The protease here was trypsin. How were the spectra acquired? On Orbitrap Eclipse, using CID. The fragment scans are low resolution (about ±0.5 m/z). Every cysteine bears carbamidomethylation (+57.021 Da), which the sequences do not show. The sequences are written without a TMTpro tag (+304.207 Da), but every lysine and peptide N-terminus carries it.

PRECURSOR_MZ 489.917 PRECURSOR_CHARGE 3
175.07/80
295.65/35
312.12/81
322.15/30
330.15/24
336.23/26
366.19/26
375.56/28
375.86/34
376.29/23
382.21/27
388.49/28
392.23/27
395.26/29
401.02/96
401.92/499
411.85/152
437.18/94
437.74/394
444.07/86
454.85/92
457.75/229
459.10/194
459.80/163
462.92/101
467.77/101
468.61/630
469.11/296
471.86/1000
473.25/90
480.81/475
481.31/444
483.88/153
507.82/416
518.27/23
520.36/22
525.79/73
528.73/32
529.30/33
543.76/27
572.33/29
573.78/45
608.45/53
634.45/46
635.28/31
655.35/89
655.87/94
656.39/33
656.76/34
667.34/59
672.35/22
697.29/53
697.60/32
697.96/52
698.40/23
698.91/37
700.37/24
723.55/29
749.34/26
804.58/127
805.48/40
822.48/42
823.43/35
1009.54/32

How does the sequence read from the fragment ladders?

Precursor record: m/z 489.917 | charge 3+ | neutral mass 1466.729 Da.

y series from the C-terminal end, starting value H2O + H+ (19.018):
y1 175.07: +156.05 = R
y2 322.15: +147.08 = perhaps F, or M(+15.99)
y3 459.10: +136.95 = H
y4 572.33: +113.23 = L/I
y5 700.37: +128.04 = Q
The gap from the last y ion to the whole peptide (MH+) is 767.37, which corresponds to a gap, left open

Here is the b series, read from the N-terminus and starting from a proton (1.007):
b ion 608.45: +607.44 = a gap (could be F + R, or M(+15.99) + R, after taking off the terminal +304.21, in either order)
b ion 1009.54: +401.09 = a gap, left open
Taking water and the last b ion from MH+ leaves 440.19 = a gap, left open

Between the cleavages of b 608.45 and y 700.37, by the precursor mass: 159.92 = C(+57.02)

The steps fix [gap 607.44]CQLH[gap 147.08]R, where a mass stands for residues that they leave open. L = Leu or Ile.

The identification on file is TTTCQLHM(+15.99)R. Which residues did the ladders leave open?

The gap of 607.44 is (+304.21)-TTT, calculated 607.350.
The gap of 147.08 is M(+15.99), calculated 147.035.
The peptide's calculated mass is 1466.729 Da.

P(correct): 99%
Interpreted peaks: 175.07 y1, 322.15 y2, 459.10 y3, 572.33 y4, 700.37 y5, 481.31 y7²⁺, 608.45 b3, 1009.54 b6, 573.78 b7²⁺, 483.88 parent-H2O³⁺